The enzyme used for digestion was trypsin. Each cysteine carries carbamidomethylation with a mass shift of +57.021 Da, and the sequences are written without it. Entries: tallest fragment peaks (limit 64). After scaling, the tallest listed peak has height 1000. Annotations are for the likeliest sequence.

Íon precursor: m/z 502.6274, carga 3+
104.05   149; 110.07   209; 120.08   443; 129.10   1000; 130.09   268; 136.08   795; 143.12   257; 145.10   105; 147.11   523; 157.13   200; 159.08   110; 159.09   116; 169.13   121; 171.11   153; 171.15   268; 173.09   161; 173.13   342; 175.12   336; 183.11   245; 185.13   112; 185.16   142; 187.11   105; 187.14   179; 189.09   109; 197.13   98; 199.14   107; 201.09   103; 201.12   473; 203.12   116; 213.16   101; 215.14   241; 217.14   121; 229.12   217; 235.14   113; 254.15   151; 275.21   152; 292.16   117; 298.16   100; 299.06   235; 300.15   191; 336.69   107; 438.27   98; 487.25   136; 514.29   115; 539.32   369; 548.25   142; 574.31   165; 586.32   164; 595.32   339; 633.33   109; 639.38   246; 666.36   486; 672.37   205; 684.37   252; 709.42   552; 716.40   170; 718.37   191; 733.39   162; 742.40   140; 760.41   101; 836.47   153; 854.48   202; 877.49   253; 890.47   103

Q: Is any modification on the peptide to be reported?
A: No reportable modification.

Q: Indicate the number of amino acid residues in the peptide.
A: 13 residues long.

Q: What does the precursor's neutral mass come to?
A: Neutral mass = 3 × (m/z − 1.00728) = 1504.860 Da.

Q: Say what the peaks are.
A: 147.11 = y1 +K, 275.21 = y2 +K, 438.27 = y3 +Y, 539.32 = y4 +T, 709.42 = y6 +GL, 639.38 = y11^2, 229.12 = b2 +EV, 684.37 = b6, 854.48 = b8 +LG, 129.10 = y1-H2O, 130.09 = y1-NH3, 595.32 = b5-H2O, 298.16 = b5-H2O^2, 666.36 = b6-H2O, 836.47 = b8-H2O, 201.12 = a2, 300.15 = internal DAL, 136.08 = Imm-Y

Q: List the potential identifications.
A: EVIRDALGLTYKK
Reliability: 0.99
Next best: none

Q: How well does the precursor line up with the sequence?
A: m/z calculated: 502.6277. Resulting error: -0.6 ppm.

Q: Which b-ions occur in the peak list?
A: b2, b6 and b8.

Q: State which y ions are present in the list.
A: y1, y2, y3, y4, y6 and y11.

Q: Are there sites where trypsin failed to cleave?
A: 2, on the C-terminal side of R4 and K12.